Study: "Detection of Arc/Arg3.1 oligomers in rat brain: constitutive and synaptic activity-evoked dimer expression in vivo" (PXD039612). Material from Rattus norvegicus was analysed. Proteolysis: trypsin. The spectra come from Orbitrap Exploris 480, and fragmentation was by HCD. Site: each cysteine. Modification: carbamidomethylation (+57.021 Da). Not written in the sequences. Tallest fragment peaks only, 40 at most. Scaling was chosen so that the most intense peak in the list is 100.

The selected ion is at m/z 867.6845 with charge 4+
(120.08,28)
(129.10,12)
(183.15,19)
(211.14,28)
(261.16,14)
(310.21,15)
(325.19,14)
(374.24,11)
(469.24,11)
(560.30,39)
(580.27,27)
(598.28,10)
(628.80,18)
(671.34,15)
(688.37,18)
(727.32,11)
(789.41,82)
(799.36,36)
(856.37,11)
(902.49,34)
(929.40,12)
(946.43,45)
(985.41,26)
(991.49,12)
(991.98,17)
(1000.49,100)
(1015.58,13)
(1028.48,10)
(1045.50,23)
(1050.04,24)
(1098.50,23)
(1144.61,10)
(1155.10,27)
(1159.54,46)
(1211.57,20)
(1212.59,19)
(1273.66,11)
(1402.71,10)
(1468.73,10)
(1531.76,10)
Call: DSENKGPAFVNPLVPENKEEEELITQGELNK
Estimated confidence: 99%
Mods: none
Calculated monoisotopic mass: 3466.7104 Da
Error: -0.4 ppm
Cleavages seen: 18 of 30
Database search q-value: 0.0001
Measured neutral mass: 3466.709 Da
Order taken from the database: D1-A8, P15-K18, G27-E28, N30-K31
Annotated peaks: {"1000.49": "y17++", "789.41": "y7", "1159.54": "b11", "946.43": "b9", "560.30": "y5", "799.36": "b8", "902.49": "y8", "120.08": "immonium F", "211.14": "PL internal", "1155.10": "y20++", "580.27": "b11++", "1050.04": "y18++", "1045.50": "b10", "183.15": "PL-CO internal", "688.37": "y6", "628.80": "b12++", "991.98": "y17-NH3++", "671.34": "y6-NH3", "310.21": "PLV internal", "325.19": "NPL internal", "261.16": "y2", "1015.58": "y9", "129.10": "y1-H2O", "991.49": "y17-H2O++", "929.40": "b9-NH3", "727.32": "PENKEE internal", "469.24": "PENK internal", "374.24": "y3", "1273.66": "y11", "1028.48": "b10-NH3", "598.28": "PENKE internal", "1531.76": "y13", "1144.61": "y10", "1468.73": "b14", "1402.71": "y12"}